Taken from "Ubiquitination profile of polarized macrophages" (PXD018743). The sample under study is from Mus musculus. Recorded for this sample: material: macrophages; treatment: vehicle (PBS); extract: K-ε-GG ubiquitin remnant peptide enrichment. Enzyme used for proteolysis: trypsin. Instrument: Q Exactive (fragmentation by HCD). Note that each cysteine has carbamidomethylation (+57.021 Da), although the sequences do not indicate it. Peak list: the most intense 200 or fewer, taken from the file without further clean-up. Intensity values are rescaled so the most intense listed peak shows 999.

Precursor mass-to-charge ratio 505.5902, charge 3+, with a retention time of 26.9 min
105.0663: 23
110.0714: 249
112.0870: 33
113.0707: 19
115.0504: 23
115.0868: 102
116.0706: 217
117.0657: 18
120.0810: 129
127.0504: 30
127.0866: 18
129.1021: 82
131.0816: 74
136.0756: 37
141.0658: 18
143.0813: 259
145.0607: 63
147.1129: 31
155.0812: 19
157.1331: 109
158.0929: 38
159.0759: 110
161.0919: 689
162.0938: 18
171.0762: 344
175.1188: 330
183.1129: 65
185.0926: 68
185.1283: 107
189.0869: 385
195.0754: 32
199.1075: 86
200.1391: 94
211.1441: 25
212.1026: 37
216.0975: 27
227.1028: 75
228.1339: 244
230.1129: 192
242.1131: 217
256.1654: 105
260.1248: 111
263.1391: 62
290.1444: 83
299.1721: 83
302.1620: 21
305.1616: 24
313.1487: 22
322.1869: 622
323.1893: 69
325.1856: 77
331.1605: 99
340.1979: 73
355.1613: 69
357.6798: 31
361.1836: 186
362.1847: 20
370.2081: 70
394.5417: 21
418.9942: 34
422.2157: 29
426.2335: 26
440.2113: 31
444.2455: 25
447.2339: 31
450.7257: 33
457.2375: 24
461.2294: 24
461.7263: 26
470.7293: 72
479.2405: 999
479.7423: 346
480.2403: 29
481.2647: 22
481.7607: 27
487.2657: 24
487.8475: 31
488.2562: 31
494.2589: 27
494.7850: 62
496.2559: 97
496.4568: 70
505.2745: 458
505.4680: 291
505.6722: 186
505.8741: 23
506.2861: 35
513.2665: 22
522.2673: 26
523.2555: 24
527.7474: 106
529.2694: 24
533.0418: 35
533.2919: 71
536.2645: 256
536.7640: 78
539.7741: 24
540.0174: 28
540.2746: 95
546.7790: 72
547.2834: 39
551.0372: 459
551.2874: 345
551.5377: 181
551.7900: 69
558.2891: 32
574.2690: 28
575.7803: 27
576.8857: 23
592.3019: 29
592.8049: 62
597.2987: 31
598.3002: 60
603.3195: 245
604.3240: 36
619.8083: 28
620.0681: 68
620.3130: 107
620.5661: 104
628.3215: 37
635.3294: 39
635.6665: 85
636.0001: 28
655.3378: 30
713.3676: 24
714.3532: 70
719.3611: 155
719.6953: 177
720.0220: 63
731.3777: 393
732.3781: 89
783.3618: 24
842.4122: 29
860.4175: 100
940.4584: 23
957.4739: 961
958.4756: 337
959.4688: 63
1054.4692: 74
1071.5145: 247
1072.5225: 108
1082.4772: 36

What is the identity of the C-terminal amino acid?
Arginine, R.

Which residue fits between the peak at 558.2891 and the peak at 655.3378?
Gap: 97.0487 | Match: proline (P) | Residue mass: 97.0528

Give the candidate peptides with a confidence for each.
1) TSAALNPEQK[+114.0429]ADR [99%]

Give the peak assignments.
m/z 112.0870: immonium R-NH3
m/z 115.0868: internal-AA-CO
m/z 131.0816: internal-SA-CO
m/z 141.0658: internal-SA-H2O
m/z 143.0813: internal-AA
m/z 157.1331: internal-AL-CO
m/z 158.0929: y1-NH3
m/z 159.0759: internal-SA
m/z 161.0919: a2
m/z 162.0938: a2 iso1
m/z 171.0762: b2-H2O
m/z 175.1188: y1
m/z 185.1283: internal-AL
m/z 189.0869: b2
m/z 199.1075: internal-PE-CO
m/z 200.1391: internal-LN-CO
m/z 212.1026: internal-NP
m/z 227.1028: internal-PE
m/z 228.1339: internal-LN
m/z 230.1129: internal-SAA
m/z 242.1131: b3-H2O
m/z 256.1654: internal-AAL
m/z 260.1248: b3
m/z 290.1444: y2
m/z 299.1721: internal-ALN
m/z 302.1620: y4++
m/z 313.1487: b4-H2O
m/z 325.1856: internal-LNP
m/z 331.1605: b4
m/z 355.1613: internal-PEQ
m/z 357.6798: y5-NH3++
m/z 361.1836: y3
m/z 362.1847: y3 iso1
m/z 370.2081: internal-AALN
m/z 426.2335: b5-H2O
m/z 444.2455: b5
m/z 470.7293: y7-NH3++
m/z 479.2405: y7++
m/z 479.7423: y7++ iso1
m/z 480.2403: y7++ iso2
m/z 527.7474: y8-NH3++
m/z 536.2645: y8++
m/z 536.7640: y8++ iso1
m/z 540.2746: b6-H2O
m/z 558.2891: b6
m/z 592.8049: y9++
m/z 597.2987: internal-PEQK[+114.0429]
m/z 603.3195: y4
m/z 604.3240: y4 iso1
m/z 619.8083: y10-NH3++
m/z 628.3215: y10++
m/z 655.3378: b7
m/z 713.3676: y5-H2O
m/z 714.3532: y5-NH3
m/z 731.3777: y5
m/z 732.3781: y5 iso1
m/z 783.3618: internal-PEQK[+114.0429]AD
m/z 842.4122: y6-H2O
m/z 860.4175: y6
m/z 957.4739: y7
m/z 958.4756: y7 iso1
m/z 1071.5145: y8
m/z 1072.5225: y8 iso1

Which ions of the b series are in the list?
b2, b3, b4, b5, b6 and b7.

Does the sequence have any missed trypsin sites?
There are none.

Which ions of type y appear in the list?
y1, y2, y3, y4, y5, y6, y7, y8, y9 and y10.

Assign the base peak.
mz=479.2405; ion=y7++; description=the last 7 residues (PEQKADR), charge 2+